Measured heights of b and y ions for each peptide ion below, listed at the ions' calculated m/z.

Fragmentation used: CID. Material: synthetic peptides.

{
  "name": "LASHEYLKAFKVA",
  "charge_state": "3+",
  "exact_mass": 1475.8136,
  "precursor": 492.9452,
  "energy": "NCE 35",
  "mz": [185.128, 189.123, 268.166, 272.160, 317.218, 332.213, 388.755, 407.708, 409.219, 464.287, 470.287, 471.756, 507.274, 534.808, 535.324, 538.262, 580.809, 603.338, 644.856, 646.854, 663.419, 682.372, 694.390, 701.325, 814.409, 939.566, 942.504, 1068.609, 1160.610],
  "I": [120, 40, 20, 10, 30, 70, 20, 40, 40, 110, 280, 360, 40, 120, 210, 50, 90, 340, 400, 999, 50, 589, 340, 50, 140, 20, 10, 20, 20],
  "label": ["b2", "y2", "y5^2", "b3", "y3", "y6^2", "y7^2", "b7^2", "b4", "y4", "y8^2", "b8^2", "b9^2", "y9^2", "y5", "b5", "b10^2", "y10^2", "b11^2", "y11^2", "y6", "y12^2", "b12^2", "b6", "b7", "y8", "b8", "y9", "b10"]
}

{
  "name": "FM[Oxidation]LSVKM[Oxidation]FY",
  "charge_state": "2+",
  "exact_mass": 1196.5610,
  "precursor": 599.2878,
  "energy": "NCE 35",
  "mz": [182.081, 295.111, 329.150, 408.195, 435.217, 452.236, 476.185, 495.227, 508.751, 525.754, 604.280, 703.348, 722.391, 790.380, 869.426, 903.464, 1016.494, 1050.500],
  "I": [60, 470, 210, 270, 60, 40, 100, 929, 480, 70, 80, 190, 140, 549, 300, 999, 250, 20],
  "label": ["y1", "b2", "y2", "b3", "b7^2", "y7^2", "y3", "b4", "b8^2", "y8^2", "y4", "y5", "b6", "y6", "b7", "y7", "b8", "y8"]
}

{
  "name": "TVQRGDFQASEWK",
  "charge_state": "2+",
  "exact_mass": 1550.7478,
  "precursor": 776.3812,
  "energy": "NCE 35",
  "mz": [333.192, 462.235, 466.733, 485.283, 502.251, 534.243, 542.305, 545.767, 549.267, 610.289, 612.294, 620.304, 657.331, 676.323, 703.328, 725.857, 748.362, 804.400, 895.431, 932.458, 1003.496, 1010.458, 1067.479, 1090.528, 1219.570, 1223.580, 1351.639, 1405.650],
  "I": [320, 30, 10, 50, 20, 10, 30, 10, 100, 10, 40, 100, 390, 60, 60, 20, 170, 70, 320, 170, 210, 20, 70, 130, 999, 20, 10, 210],
  "label": ["y2", "y3", "b8^2", "b4", "b9^2", "y9^2", "b5", "b10^2", "y4", "b11^2", "y10^2", "y5", "b6", "y11^2", "b12^2", "y12^2", "y6", "b7", "y7", "b8", "b9", "y8", "y9", "b10", "b11", "y10", "y11", "b12"]
}

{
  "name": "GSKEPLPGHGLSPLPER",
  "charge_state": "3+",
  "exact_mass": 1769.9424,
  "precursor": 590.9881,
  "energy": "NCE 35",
  "mz": [273.156, 349.695, 401.214, 402.198, 452.238, 480.749, 503.277, 514.298, 531.788, 537.291, 580.315, 580.807, 611.351, 612.335, 636.857, 685.875, 698.383, 734.401, 749.904, 766.409, 798.923, 811.467, 813.952, 868.489, 1062.569, 1159.622, 1160.606],
  "I": [60, 20, 50, 210, 100, 70, 100, 30, 20, 170, 300, 320, 220, 120, 30, 999, 190, 20, 110, 30, 40, 60, 30, 170, 10, 30, 20],
  "label": ["b3", "y6^2", "y3", "b4", "b9^2", "b10^2", "y9^2", "y4", "y10^2", "b11^2", "y11^2", "b12^2", "y5", "b6", "y12^2", "b14^2", "y6", "b15^2", "y14^2", "b8", "b16^2", "y7", "y15^2", "y8", "y10", "y11", "b12"]
}

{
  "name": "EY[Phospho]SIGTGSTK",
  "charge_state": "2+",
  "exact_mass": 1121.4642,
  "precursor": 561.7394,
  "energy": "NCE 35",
  "mz": [248.160, 335.193, 373.080, 392.214, 460.112, 493.262, 550.283, 573.196, 630.217, 663.367, 750.399, 993.429],
  "I": [40, 60, 40, 509, 30, 150, 999, 20, 10, 130, 160, 10],
  "label": ["y2", "y3", "b2", "y4", "b3", "y5", "y6", "b4", "b5", "y7", "y8", "y9"]
}

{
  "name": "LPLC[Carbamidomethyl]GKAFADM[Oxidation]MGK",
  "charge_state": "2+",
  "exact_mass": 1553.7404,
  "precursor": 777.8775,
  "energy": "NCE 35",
  "mz": [324.228, 335.175, 443.694, 444.244, 482.210, 484.259, 537.276, 541.280, 597.237, 616.267, 668.274, 669.375, 672.809, 676.314, 704.825, 721.335, 740.412, 815.343, 886.380, 887.481, 958.518, 1014.475, 1071.496, 1073.545, 1220.580, 1231.527, 1344.611, 1351.621, 1408.642],
  "I": [46, 93, 46, 46, 441, 163, 23, 70, 163, 325, 232, 372, 465, 70, 116, 999, 232, 256, 441, 395, 139, 116, 279, 674, 70, 232, 163, 46, 70],
  "label": ["b3", "y3", "y8^2", "b8^2", "y4", "b4", "b10^2", "b5", "y5", "y11^2", "y6", "b6", "y12^2", "b12^2", "b13^2", "y13^2", "b7", "y7", "y8", "b8", "b9", "y9", "y10", "b10", "b11", "y11", "y12", "b12", "b13"]
}

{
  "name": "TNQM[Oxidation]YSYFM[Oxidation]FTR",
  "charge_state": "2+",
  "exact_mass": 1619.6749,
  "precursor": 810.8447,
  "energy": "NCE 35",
  "mz": [276.167, 344.156, 423.235, 491.192, 565.752, 570.270, 639.270, 654.255, 703.299, 717.339, 741.287, 760.321, 880.402, 904.351, 967.434, 1051.419, 1130.498, 1198.454, 1277.533, 1345.523, 1405.592, 1446.570],
  "I": [80, 70, 240, 210, 30, 350, 30, 280, 649, 709, 80, 110, 519, 110, 999, 60, 719, 70, 420, 50, 70, 60],
  "label": ["y2", "b3", "y3", "b4", "y8^2", "y4", "y9^2", "b5", "y10^2", "y5", "b6", "y11^2", "y6", "b7", "y7", "b8", "y8", "b9", "y9", "b10", "y10", "b11"]
}

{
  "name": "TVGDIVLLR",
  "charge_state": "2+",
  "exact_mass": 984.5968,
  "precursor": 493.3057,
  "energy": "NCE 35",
  "mz": [175.119, 201.123, 258.145, 288.203, 373.172, 401.287, 442.782, 486.256, 500.355, 585.324, 613.440, 698.408, 728.466, 785.488, 811.492],
  "I": [20, 240, 10, 50, 40, 100, 10, 50, 160, 40, 80, 20, 30, 999, 10],
  "label": ["y1", "b2", "b3", "y2", "b4", "y3", "y8^2", "b5", "y4", "b6", "y5", "b7", "y6", "y7", "b8"]
}